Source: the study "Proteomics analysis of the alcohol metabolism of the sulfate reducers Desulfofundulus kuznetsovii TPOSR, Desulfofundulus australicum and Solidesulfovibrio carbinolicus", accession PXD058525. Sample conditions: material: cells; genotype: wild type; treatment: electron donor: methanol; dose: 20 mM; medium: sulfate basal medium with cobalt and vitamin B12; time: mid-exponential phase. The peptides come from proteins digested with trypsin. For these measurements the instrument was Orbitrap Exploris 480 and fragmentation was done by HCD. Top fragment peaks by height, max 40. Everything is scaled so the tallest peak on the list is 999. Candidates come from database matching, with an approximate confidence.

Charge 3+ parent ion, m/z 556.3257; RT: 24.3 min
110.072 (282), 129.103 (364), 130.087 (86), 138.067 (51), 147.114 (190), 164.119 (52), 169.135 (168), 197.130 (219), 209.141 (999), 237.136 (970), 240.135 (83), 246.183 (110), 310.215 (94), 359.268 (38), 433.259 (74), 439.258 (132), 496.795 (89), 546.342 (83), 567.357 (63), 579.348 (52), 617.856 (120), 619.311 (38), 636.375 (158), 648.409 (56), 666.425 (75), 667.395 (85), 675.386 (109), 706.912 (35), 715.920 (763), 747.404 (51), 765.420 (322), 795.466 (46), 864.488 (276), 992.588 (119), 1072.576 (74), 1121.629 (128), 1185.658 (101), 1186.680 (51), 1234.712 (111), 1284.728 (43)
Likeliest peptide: HVPVIEKVEGGYLVK - 0.99
PTMs: none | Chemical formula: C78H127N19O21 | Theoretical neutral mass: 1665.9454 Da | Error: +5.9 ppm | Intensity explained: 91% | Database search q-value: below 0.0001 | Protein: Desulfoferrodoxin (C3Y92_07990, A0A4P6HKW4) | Residues whose order the peaks leave open: H1-V2, G11-Y12
Peak annotations:
y1+	147.114
y2+	246.183
y3+	359.268
y5+	579.348
y6+	636.375
y7+	765.420
y8+	864.488
y9+	992.588
y9++	496.795
y10+	1121.629
y11+	1234.712
y11++	617.856
y12++	667.395
y13++	715.920
b2+	237.136
b4+	433.259
b5+	546.342
b6+	675.386
y1-H2O+	129.103
y1-NH3+	130.087
y7-H2O+	747.404
y13-H2O++	706.912
a2+	209.141
VP-CO internal	169.135
VP internal	197.130
PVI internal	310.215
PVIE internal	439.258
PVIEK internal	567.357
PVIEKV internal	666.425
imm(H)	110.072